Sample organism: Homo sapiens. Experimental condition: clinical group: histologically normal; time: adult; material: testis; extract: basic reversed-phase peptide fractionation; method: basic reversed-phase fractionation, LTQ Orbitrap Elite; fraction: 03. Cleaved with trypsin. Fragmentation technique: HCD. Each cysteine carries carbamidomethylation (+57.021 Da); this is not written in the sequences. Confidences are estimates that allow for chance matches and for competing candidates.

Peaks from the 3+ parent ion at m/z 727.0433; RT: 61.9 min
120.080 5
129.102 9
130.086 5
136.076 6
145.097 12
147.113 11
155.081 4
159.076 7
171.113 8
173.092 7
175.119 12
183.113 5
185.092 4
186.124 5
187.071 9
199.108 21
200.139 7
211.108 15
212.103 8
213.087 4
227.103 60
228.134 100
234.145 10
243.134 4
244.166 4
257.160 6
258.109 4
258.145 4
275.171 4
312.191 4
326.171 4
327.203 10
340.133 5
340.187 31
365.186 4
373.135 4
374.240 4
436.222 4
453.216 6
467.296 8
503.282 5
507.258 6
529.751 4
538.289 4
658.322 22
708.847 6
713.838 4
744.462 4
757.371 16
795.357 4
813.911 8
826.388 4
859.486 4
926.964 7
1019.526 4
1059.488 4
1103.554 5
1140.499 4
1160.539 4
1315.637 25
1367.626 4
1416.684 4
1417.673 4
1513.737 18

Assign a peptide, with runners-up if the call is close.
#1 INVPELPTPDEDN[Deamidated]KLEVQK (prob. 99%)

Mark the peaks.
228.13 -> b_2, 227.10 -> PE internal, 340.19 -> PEL internal, 1315.64 -> y_11, 658.32 -> y_11²⁺, 199.11 -> PT internal, 1513.74 -> y_13, 757.37 -> y_13²⁺, 211.11 -> b_2-NH3, 147.11 -> y_1, 327.20 -> b_3, 129.10 -> y_1-H2O, 813.91 -> y_14²⁺, 171.11 -> PT-CO internal, 200.14 -> a_2, 926.96 -> y_16²⁺, 257.16 -> y_2-H2O, 708.85 -> y_12²⁺, 1103.55 -> y_9, 503.28 -> y_4, 130.09 -> y_1-NH3, 275.17 -> y_2, 744.46 -> y_6, 859.49 -> y_7, 374.24 -> y_3, 326.17 -> VPE internal, 312.19 -> LPT internal, 258.15 -> y_2-NH3, 1416.68 -> y_12, 243.13 -> EL internal, 185.09 -> PD-CO internal, 538.29 -> PELPT internal, 213.09 -> PD internal

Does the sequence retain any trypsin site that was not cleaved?
Number missed: 1, directly after K14.

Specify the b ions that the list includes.
b2 and b3.